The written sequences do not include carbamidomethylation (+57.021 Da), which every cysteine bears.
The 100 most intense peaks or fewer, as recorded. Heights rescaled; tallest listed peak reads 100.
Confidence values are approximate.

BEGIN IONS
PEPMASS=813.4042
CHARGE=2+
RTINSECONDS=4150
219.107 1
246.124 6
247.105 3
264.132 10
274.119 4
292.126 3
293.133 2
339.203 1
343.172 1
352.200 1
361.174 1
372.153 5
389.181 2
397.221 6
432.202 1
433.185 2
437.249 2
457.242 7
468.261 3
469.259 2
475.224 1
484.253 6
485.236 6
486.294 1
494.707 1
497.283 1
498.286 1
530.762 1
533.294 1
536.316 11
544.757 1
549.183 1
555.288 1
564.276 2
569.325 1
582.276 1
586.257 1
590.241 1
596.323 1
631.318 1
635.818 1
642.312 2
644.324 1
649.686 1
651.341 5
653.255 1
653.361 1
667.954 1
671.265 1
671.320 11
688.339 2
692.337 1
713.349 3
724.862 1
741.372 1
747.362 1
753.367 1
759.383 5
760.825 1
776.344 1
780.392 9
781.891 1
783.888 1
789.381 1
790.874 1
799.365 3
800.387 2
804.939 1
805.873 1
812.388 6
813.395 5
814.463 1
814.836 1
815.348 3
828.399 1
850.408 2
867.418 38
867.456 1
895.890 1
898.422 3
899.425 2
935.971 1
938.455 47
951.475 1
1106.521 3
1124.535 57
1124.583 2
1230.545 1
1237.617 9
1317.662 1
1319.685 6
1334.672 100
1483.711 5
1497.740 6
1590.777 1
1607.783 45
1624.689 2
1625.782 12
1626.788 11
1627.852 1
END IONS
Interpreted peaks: 1334.672 = y11+, 1124.535 = y9+, 938.455 = y8+, 867.418 = y7+, 1625.782 = prec+, 536.316 = y4+, 671.320 = b5-NH3+, 1626.788 = prec+ M+1, 264.132 = a2+, 780.392 = y6+, 1237.617 = y10+, 485.236 = b4-NH3+, 484.253 = b4-H2O+, 397.221 = internal-PIW, 1497.740 = y12+, 651.341 = y5+, 372.153 = b3-NH3+, 759.383 = b6+, 813.395 = prec++, 274.119 = b2-H2O+, 1106.521 = y9-H2O+, 468.261 = internal-PIWA, 292.126 = b2+, 437.249 = y3+, 389.181 = b3+, 688.339 = b5+, 741.372 = b6-H2O+, 555.288 = internal-PIWAS, 1317.662 = y11-NH3+, 828.399 = b7-H2O+
Possible identities:
* QYPIWASEDVYVR (0.99)
Modifications: none | Theoretical neutral mass: 1624.7886 Da | Mass error: +3.3 ppm | Intensity explained: 71% | Precursor neutral mass: 1624.794 Da

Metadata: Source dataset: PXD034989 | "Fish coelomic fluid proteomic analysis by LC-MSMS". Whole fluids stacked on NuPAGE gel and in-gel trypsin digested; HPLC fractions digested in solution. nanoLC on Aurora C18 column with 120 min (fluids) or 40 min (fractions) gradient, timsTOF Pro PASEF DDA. enzyme=trypsin. For these measurements the instrument was timsTOF Pro.